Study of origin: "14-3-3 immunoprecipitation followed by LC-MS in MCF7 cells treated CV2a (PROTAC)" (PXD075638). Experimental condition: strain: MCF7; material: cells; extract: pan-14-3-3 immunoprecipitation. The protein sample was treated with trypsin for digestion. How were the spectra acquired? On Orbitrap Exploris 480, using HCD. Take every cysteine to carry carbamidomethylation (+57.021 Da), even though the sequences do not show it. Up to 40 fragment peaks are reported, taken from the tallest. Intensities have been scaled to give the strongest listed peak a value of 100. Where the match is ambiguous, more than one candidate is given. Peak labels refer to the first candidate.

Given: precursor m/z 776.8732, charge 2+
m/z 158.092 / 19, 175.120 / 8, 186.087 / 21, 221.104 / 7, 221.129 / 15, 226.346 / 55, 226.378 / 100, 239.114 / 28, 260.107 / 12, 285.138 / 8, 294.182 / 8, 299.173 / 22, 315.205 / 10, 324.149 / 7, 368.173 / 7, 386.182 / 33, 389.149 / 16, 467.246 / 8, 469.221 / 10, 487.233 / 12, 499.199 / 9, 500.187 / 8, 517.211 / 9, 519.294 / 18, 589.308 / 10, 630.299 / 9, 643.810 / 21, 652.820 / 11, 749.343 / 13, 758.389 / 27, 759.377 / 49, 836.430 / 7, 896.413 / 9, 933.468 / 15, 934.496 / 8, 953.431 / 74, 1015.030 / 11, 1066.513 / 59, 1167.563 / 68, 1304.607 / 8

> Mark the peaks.
158.092	y(1)-NH3
175.120	y(1)
221.104	internal-HT-H2O
221.129	a(2)
239.114	internal-HT
285.138	internal-FH
368.173	b(3)-H2O
386.182	b(3)
469.221	b(4)-H2O
487.233	b(4)
589.308	y(5)
643.810	y(11)-H2O²⁺
652.820	y(11)²⁺
749.343	y(6)
896.413	y(7)
953.431	y(8)
1066.513	y(9)
1167.563	y(10)
1304.607	y(11)

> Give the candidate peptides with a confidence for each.
TFHTIGFCPYGPR
Posterior probability: 99%

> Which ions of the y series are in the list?
y1, y5, y6, y7, y8, y9, y10 and y11.